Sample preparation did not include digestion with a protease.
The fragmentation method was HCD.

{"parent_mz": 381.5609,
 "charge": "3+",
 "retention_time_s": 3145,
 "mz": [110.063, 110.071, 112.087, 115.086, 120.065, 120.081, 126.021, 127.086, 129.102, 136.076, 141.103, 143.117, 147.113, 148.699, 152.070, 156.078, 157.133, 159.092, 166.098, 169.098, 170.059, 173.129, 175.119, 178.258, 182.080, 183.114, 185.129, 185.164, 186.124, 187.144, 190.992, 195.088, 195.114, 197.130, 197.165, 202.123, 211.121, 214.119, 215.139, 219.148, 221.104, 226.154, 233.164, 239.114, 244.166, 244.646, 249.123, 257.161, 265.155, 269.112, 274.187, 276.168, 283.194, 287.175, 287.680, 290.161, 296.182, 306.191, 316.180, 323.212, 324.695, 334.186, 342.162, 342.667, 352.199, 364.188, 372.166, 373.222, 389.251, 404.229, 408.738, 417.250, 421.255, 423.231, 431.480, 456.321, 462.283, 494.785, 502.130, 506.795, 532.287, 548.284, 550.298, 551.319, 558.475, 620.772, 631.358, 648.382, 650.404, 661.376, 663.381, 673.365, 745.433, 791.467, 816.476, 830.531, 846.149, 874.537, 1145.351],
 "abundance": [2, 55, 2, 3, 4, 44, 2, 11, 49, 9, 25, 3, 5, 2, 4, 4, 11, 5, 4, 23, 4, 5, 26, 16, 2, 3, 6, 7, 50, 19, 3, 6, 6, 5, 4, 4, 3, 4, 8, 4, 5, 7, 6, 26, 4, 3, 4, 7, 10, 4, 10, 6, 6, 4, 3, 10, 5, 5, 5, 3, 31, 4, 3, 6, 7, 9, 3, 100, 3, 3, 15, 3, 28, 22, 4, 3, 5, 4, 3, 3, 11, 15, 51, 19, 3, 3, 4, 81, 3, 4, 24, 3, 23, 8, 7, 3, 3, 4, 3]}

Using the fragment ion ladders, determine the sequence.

Taking the precursor at m/z 381.5609 with its charge of 3+, we get a neutral mass of 1141.661 Da.

Here is the y series, read from the C-terminus and starting from water plus a proton (19.018):
y1 175.119: +156.101 = R
y2 276.168: +101.049 = T
y3 423.231: +147.063 = F
y4 551.319: +128.088 = K
y5 648.382: +97.063 = P
y6 745.433: +97.051 = P
y7 816.476: +71.043 = A
Remainder from the last y ion to MH+: 326.19 = a stretch that the mass alone does not identify

Together the steps give <gap 326.19>APPKFTR, with each open stretch written as its mass.

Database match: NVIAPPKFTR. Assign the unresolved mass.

326.19: NVI, 326.195 by calculation
The peptide's calculated mass is 1141.661 Da.

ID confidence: 99%
Marked peaks:
112.087 → immonium R-NH3
120.081 → immonium F
175.119 → y(1)
186.124 → a(2)
214.119 → b(2)
276.168 → y(2)
316.180 → y(5)-NH3 2+
324.695 → y(5) 2+
373.222 → y(6) 2+
408.738 → y(7) 2+
423.231 → y(3)
551.319 → y(4)
631.358 → y(5)-NH3
648.382 → y(5)
745.433 → y(6)
816.476 → y(7)